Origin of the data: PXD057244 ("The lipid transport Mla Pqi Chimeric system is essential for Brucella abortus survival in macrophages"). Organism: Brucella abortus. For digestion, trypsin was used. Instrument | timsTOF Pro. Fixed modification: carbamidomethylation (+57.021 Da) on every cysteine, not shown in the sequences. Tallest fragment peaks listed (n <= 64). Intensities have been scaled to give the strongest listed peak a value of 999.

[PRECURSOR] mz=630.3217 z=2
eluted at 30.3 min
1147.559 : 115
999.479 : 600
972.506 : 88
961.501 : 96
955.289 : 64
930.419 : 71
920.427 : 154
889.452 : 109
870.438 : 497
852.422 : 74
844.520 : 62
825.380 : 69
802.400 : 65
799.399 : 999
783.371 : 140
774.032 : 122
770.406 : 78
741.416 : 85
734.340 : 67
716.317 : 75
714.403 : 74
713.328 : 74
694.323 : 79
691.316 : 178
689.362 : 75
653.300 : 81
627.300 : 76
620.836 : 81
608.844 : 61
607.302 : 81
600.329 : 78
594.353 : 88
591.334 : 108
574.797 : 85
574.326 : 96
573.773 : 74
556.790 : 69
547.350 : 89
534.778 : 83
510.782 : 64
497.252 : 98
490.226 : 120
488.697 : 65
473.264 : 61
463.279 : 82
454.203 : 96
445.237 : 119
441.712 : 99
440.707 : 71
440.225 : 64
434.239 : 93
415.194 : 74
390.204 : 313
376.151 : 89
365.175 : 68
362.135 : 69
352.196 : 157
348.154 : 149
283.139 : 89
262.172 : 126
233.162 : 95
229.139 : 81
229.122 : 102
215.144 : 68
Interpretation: IFEAPTQYYK, 90%
Elemental formula: C61H86N12O17; Error: +4.3 ppm; Share of listed intensity explained: 36%; Backbone bonds with an ion: 4 of 9; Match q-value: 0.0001; From protein: Dihydrodipicolinate synthase family protein (BruAb1_2025, Q57AK8); Position in protein: 316-325; Residues whose order the peaks leave open: P5-K10
Marked peaks: 233.162 (a2), 348.154 (internal FEA), 390.204 (b3), 573.773 (y9 2+), 799.399 (y6), 852.422 (y7-H2O), 870.438 (y7), 999.479 (y8)